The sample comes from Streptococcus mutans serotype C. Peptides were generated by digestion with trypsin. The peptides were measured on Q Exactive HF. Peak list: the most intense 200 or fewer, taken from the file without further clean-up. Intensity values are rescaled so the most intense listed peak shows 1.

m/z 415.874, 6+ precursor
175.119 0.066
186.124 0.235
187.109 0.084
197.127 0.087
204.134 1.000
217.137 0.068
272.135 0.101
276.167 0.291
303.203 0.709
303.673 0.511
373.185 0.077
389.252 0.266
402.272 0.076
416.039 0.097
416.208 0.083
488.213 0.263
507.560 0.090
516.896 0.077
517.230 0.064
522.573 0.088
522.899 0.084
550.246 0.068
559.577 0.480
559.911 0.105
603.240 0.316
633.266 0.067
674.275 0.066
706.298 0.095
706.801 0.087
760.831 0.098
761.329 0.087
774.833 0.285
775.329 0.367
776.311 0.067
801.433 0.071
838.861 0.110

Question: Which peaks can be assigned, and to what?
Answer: y2 +GK at 204.134, y3 +V at 303.203, y4 +V at 402.272, b2 +RD at 272.135, b3 +T at 373.185, b4 +D at 488.213, b5 +D at 603.240, b6 +A at 674.275, b7 +T at 775.329, b12^2 at 706.298, b13^2 +H at 774.833, b13^3 at 516.896, b14^2 +Q at 838.861, b14^3 at 559.577, y2-18 at 186.124, y2-17 at 187.109, b13^3 13C at 517.230, b14^3 13C at 559.911, b12^2 13C at 706.801

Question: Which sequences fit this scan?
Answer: RDTDDATHSHQFHQIEGLVVGK
Est. probability: 99%

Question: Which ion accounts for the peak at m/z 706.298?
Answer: m/z 706.298 is due to b12^2, that is, the first 12 residues (RDTDDATHSHQF), charge 2+.

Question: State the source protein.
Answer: Phenylalanine--tRNA ligase alpha subunit (pheS, Q8CWX1), residues 204 to 225.

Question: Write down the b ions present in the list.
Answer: b2, b3, b4, b5, b6, b7, b12, b13 and b14.